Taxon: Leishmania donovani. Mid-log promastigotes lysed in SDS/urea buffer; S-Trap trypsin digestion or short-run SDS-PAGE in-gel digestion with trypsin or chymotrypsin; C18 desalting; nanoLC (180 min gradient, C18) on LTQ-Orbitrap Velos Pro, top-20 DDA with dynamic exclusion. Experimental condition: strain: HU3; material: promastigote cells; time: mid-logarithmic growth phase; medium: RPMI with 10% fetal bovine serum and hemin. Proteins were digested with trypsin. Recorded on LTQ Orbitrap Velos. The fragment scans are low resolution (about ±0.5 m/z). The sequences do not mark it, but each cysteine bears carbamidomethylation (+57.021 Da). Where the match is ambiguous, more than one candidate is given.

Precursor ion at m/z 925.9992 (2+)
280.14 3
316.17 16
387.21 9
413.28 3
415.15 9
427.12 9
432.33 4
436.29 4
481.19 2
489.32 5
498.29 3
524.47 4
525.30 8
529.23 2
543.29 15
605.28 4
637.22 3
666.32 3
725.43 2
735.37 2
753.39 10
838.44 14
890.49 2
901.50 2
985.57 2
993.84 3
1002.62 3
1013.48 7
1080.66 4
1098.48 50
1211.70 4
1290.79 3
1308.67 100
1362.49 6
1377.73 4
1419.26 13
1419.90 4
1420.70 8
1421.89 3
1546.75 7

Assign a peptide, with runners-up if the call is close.
PFAVQPLPYPHDALASK, high

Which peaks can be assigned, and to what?
316.17 [b3]; 387.21 [a4]; 415.15 [b4]; 489.32 [y5]; 525.30 [b5-H2O]; 543.29 [b5]; 725.43 [a7]; 735.37 [b7-H2O]; 753.39 [b7]; 838.44 [y8]; 985.57 [a9]; 1013.48 [b9]; 1080.66 [y10-H2O]; 1098.48 [y10]; 1211.70 [y11]; 1290.79 [y12-H2O]; 1308.67 [y12]; 1546.75 [b14]

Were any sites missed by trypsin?
It has none.

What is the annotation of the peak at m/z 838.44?
m/z 838.44 is assigned as y8, that is, the last 8 residues (PHDALASK), charge 1+.